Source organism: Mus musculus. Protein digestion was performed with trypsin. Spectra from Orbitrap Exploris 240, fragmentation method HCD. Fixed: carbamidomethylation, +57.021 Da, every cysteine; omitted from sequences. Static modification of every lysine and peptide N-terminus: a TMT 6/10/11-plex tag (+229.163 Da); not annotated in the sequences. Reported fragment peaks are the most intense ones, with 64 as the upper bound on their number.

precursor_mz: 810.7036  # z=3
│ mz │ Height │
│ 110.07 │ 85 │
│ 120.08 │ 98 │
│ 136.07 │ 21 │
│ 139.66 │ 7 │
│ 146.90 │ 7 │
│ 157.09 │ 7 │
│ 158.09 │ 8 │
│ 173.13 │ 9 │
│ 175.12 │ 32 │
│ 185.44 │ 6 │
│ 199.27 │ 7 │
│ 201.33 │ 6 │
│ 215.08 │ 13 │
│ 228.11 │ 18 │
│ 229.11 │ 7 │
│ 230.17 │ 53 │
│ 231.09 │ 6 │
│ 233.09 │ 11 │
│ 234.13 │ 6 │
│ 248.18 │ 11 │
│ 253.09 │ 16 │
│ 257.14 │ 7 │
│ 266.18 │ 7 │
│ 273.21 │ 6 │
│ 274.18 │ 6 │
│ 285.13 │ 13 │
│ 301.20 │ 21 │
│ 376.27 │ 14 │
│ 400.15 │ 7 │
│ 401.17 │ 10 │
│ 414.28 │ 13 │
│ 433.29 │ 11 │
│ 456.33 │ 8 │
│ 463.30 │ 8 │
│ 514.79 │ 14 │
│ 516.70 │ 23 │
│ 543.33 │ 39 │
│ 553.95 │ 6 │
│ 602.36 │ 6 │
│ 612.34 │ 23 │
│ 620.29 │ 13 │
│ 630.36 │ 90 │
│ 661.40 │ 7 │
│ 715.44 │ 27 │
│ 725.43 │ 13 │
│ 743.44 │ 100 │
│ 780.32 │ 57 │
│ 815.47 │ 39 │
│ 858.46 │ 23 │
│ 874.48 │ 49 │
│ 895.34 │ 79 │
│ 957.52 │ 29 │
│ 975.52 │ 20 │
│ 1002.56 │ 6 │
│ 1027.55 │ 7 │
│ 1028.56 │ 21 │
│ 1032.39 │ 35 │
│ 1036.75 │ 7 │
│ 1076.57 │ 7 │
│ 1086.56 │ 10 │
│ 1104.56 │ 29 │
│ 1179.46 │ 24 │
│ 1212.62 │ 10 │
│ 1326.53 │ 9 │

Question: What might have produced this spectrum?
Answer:
* ALESLMTEFFHDCTTNER: very high

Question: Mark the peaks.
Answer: 175.12 = y1 +R, 620.29 = y5, 780.32 = y6 +C, 895.34 = y7 +D, 1032.39 = y8 +H, 516.70 = y8++, 1179.46 = y9 +F, 1326.53 = y10 +F, 301.20 = b1 +A, 414.28 = b2 +L, 543.33 = b3 +E, 630.36 = b4 +S, 743.44 = b5 +L, 874.48 = b6 +M, 975.52 = b7 +T, 1104.56 = b8 +E, 158.09 = y1-NH3, 401.17 = y3-NH3, 612.34 = b4-H2O, 725.43 = b5-H2O, 957.52 = b7-H2O, 1086.56 = b8-H2O, 273.21 = a1, 602.36 = a4, 715.44 = a5, 1076.57 = a8, 215.08 = internal-MT-H2O, 231.09 = internal-TE, 233.09 = internal-MT, 253.09 = internal-HD, 257.14 = internal-FH-CO, 285.13 = internal-FH, 400.15 = internal-FHD, 110.07 = imm. H, 120.08 = imm. F, 230.17 = tag ion